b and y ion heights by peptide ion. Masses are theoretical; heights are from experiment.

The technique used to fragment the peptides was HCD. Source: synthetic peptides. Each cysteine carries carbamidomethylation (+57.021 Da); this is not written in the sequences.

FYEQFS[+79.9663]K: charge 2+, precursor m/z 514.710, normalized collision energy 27
881.344   45.00 [y6]
718.281   54.98 [y5]
440.182   11.00 [b3]
314.111   8.00 [y2]
311.139   100.00 [b2]
147.113   32.01 [y1]

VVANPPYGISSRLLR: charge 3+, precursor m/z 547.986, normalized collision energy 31
771.941   7.00 [y14^2]
722.407   93.99 [y13^2]
686.888   27.00 [y12^2]
629.867   100.00 [y11^2]
581.341   20.00 [y10^2]
532.814   2.00 [y9^2]
451.283   1.00 [y8^2]
384.224   4.00 [b4]
270.181   7.00 [b3]
199.144   25.00 [b2]
175.119   4.00 [y1]

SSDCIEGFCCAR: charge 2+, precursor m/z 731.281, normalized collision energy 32
1287.491   5.00 [y10]
1172.465   10.00 [y9]
1012.434   30.00 [y8]
899.350   100.00 [y7]
770.307   75.00 [y6]
713.286   12.00 [y5]
566.217   18.99 [y4]
563.213   2.00 [b5]
450.129   12.00 [b4]
406.187   8.00 [y3]
290.098   9.00 [b3]
246.156   3.00 [y2]
175.119   7.00 [y1]
175.071   7.00 [b2]

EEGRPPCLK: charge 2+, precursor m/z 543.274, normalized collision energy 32
956.498   14.00 [y8]
939.435   43.99 [b8]
826.351   50.00 [b7]
770.434   3.00 [y6]
666.321   3.00 [b6]
614.333   100.00 [y5]
569.268   6.00 [b5]
517.280   14.00 [y4]
478.753   45.00 [y8^2]
472.215   60.01 [b4]
470.221   9.00 [b8^2]
420.228   11.00 [y3]
414.231   87.99 [y7^2]
413.679   10.00 [b7^2]
385.721   2.00 [y6^2]
307.670   4.00 [y5^2]
260.197   41.99 [y2]
259.092   16.00 [b2]
147.113   81.01 [y1]

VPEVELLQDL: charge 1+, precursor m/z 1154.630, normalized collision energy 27
1055.562   8.00 [y9]
1023.536   49.00 [b9]
908.509   42.99 [b8]
780.450   68.02 [b7]
730.398   4.00 [y6]
667.366   100.00 [b6]
601.356   5.00 [y5]
554.282   48.00 [b5]
488.271   5.00 [y4]
425.239   15.00 [b4]
375.187   10.00 [y3]
326.171   38.99 [b3]
197.128   5.00 [b2]

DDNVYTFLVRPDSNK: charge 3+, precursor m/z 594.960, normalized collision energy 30
1339.700   2.00 [y11]
1176.637   6.00 [y10]
1075.589   9.00 [y9]
928.521   10.00 [y8]
834.423   1.00 [y14^2]
815.437   11.00 [y7]
776.910   8.00 [y13^2]
719.888   13.00 [y12^2]
716.369   8.00 [y6]
670.354   100.00 [y11^2]
588.822   50.00 [y10^2]
560.267   8.00 [y5]
538.298   18.01 [y9^2]
464.764   7.00 [y8^2]
444.173   9.00 [b4]
408.222   2.00 [y7^2]
358.688   2.00 [y6^2]
348.188   11.00 [y3]
345.104   34.01 [b3]
261.156   2.00 [y2]
231.061   18.99 [b2]
147.113   8.00 [y1]

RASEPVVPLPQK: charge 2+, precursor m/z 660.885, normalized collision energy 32
1174.658   5.00 [b11]
949.547   60.99 [b9]
877.551   2.00 [y8]
836.462   2.00 [b8]
739.410   52.00 [b7]
681.429   2.00 [y6]
640.341   13.00 [b6]
582.361   20.00 [y5]
485.308   3.00 [y4]
444.220   9.00 [b4]
418.735   7.00 [b8^2]
372.224   100.00 [y3]
370.208   6.00 [b7^2]
320.674   1.00 [b6^2]
275.171   5.00 [y2]
147.113   8.00 [y1]

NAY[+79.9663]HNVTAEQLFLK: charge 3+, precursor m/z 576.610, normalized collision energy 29
949.535   79.00 [y8]
880.335   8.00 [b7]
848.488   100.00 [y7]
807.390   25.00 [y13^2]
779.287   26.00 [b6]
777.451   54.98 [y6]
771.871   42.99 [y12^2]
680.219   26.00 [b5]
648.408   35.01 [y5]
520.349   8.00 [y4]
440.671   11.00 [b7^2]
407.265   13.00 [y3]
390.147   25.00 [b6^2]
340.613   9.00 [b5^2]
260.197   28.00 [y2]
186.087   10.00 [b2]
147.113   25.00 [y1]

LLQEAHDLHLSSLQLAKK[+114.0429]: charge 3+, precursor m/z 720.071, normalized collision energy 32
1351.806   14.00 [y11]
1101.663   29.00 [y9]
1057.542   27.00 [b9]
1023.061   16.00 [y17^2]
988.579   74.02 [y8]
966.518   37.99 [y16^2]
920.484   60.01 [b8]
902.489   54.98 [y15^2]
901.547   32.01 [y7]
849.962   11.00 [b15^2]
837.968   31.01 [y14^2]
814.515   20.00 [y6]
807.400   46.00 [b7]
802.449   41.99 [y13^2]
793.420   41.99 [b14^2]
733.920   9.00 [y12^2]
701.430   32.01 [y5]
672.849   17.00 [b12^2]
629.333   18.01 [b11^2]
619.864   15.00 [y10^2]
585.817   27.00 [b10^2]
573.372   56.98 [y4]
529.275   100.00 [b9^2]
484.277   18.99 [b4]
460.288   79.00 [y3]
389.251   96.00 [y2]
355.234   17.00 [b3]
261.156   85.01 [y1]
227.175   37.01 [b2]

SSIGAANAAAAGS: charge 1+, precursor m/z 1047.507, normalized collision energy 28
942.464   14.00 [b12]
885.442   40.99 [b11]
873.442   6.00 [y11]
814.405   58.98 [b10]
760.358   12.00 [y10]
743.368   64.01 [b9]
672.331   100.00 [b8]
632.300   10.00 [y8]
601.294   26.00 [b7]
561.263   18.01 [y7]
487.251   25.00 [b6]
447.220   6.00 [y6]
416.214   16.00 [b5]
376.183   8.00 [y5]
345.177   6.00 [b4]
305.146   7.00 [y4]
234.108   2.00 [y3]
163.071   1.00 [y2]

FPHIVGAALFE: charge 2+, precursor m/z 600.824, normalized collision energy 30
1053.588   10.00 [b10]
906.520   87.01 [b9]
793.436   71.00 [b8]
722.398   14.00 [b7]
651.361   4.00 [b6]
594.340   10.00 [b5]
495.271   8.00 [b4]
453.763   4.00 [b9^2]
408.213   3.00 [y3]
397.221   5.00 [b8^2]
382.187   4.00 [b3]
361.703   1.00 [b7^2]
295.129   100.00 [y2]
148.060   38.99 [y1]

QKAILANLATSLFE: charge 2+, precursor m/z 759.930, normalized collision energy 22
1371.799   1.00 [b13]
1262.699   1.00 [y12]
1224.731   22.00 [b12]
1191.662   1.00 [y11]
1111.647   8.00 [b11]
1078.578   6.00 [y10]
1024.615   9.00 [b10]
965.494   7.00 [y9]
923.567   10.00 [b9]
894.457   6.00 [y8]
852.530   11.00 [b8]
780.414   5.00 [y7]
739.446   5.00 [b7]
686.403   32.01 [b13^2]
667.330   14.00 [y6]
625.403   9.00 [b6]
612.869   20.00 [b12^2]
596.293   15.00 [y5]
556.327   17.00 [b11^2]
554.366   10.00 [b5]
512.811   3.00 [b10^2]
495.245   11.00 [y4]
462.287   4.00 [b9^2]
441.282   13.00 [b4]
426.769   1.00 [b8^2]
408.213   10.00 [y3]
328.198   4.00 [b3]
295.129   100.00 [y2]
257.161   3.00 [b2]
148.060   8.00 [y1]

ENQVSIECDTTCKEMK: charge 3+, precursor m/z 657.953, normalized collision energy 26
1301.517   1.00 [y10]
1172.474   1.00 [y9]
1012.444   2.00 [y8]
897.417   1.00 [y7]
864.884   13.00 [y14^2]
800.854   34.01 [y13^2]
751.320   100.00 [y12^2]
707.804   15.00 [y11^2]
651.262   20.00 [y10^2]
586.741   7.00 [y9^2]
372.151   6.00 [b3]
278.153   3.00 [y2]
244.093   3.00 [b2]
147.113   1.00 [y1]

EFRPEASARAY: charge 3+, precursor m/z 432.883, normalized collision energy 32
864.421   4.11 [y8]
767.368   6.85 [y7]
730.352   1.37 [b6]
659.315   5.48 [b5]
638.326   61.62 [y6]
584.299   16.44 [y10^2]
567.289   100.00 [y5]
530.272   2.74 [b4]
510.765   16.44 [y9^2]
480.257   50.68 [y4]
432.714   2.74 [y8^2]
409.219   15.06 [y3]
284.148   4.11 [y5^2]
253.118   2.74 [y2]
182.081   32.89 [y1]